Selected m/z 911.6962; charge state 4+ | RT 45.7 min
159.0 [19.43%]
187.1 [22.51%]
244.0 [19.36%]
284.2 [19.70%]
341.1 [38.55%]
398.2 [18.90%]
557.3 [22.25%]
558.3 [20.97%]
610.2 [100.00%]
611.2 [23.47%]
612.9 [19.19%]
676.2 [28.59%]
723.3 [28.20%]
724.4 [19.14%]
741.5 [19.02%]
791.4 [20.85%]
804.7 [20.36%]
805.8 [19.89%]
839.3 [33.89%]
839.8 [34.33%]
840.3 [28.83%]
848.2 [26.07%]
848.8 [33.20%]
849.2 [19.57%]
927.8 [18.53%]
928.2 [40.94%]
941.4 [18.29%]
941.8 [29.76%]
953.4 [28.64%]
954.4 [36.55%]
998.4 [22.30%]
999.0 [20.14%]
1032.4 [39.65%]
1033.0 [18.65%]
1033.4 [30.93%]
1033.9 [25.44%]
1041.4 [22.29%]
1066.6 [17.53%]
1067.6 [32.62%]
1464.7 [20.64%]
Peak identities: y6+ (610.2), b18-H2O++ (1032.4), b15++ (848.8), y30+++ (1067.6), b16++ (941.8), y9+ (953.4), b12++ (676.2), y7+ (723.3), y6+ iso1 (611.2), b9+ (998.4), b18++ (1041.4), b5+ (557.3), b14++ (804.7), y2+ (284.2), W immonium (159.0), y10+ (1066.6)
Possible peptides:
1) ARDTLPQSESHQEESWLSVGPGGEITELPASAHK - 90%
PTMs: none; Mass error: +0.2 ppm; Backbone bonds with an ion: 13 of 33; From protein: Transcription termination factor 1 (TTF1, Q15361); Residues: 183-216; Taxon: Homo sapiens; Neutral mass: 3642.756 Da

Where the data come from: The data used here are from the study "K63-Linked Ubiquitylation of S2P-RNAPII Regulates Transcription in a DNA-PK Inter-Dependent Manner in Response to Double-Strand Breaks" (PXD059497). Organism(s): Homo sapiens. Experimental condition: strain: U2OS; material: cell lysate immunoprecipitate; treatment: untreated control; antibody: control IgG; extract: immunoprecipitation, on-bead digestion. Protease used: trypsin. MS/MS on Orbitrap Fusion Lumos, fragmentation by HCD. Fragment m/z values are accurate only to about 0.5.